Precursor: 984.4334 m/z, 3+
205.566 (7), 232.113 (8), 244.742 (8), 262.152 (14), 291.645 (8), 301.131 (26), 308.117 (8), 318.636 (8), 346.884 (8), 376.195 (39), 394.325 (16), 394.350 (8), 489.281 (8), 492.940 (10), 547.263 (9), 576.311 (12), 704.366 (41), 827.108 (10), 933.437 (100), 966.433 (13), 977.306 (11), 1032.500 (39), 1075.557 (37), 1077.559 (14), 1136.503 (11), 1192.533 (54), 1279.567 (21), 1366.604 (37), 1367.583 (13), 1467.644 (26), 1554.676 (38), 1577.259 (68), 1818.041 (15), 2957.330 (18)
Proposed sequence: YHSSTDYTNQSLSTSSC[+57.0215]VNDQSINSR
How sure: 0.99
Other candidates: none found
Mods: carbamidomethylation on C17
Elemental formula: C118H183N37O50S
Monoisotopic mass: 2950.2635 Da
Mass error: +5.0 ppm
Intensity explained: 60%
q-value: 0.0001
Residues the ladder does not order: Y1-H2, S3-L12, N19-D20, S25-R26
Fragment matches: 262.152 y2, 301.131 b2, 376.195 y3, 489.281 y4, 576.311 y5, 704.366 y6, 933.437 y8, 1032.500 y9, 1192.533 y10, 1279.567 y11, 1366.604 y12, 1467.644 y13, 1554.676 y14

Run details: Species: Schistosoma mansoni. Conditions of this sample: material: esophageal fragment; time: adult, 45 days after mouse infection. The digesting enzyme was trypsin.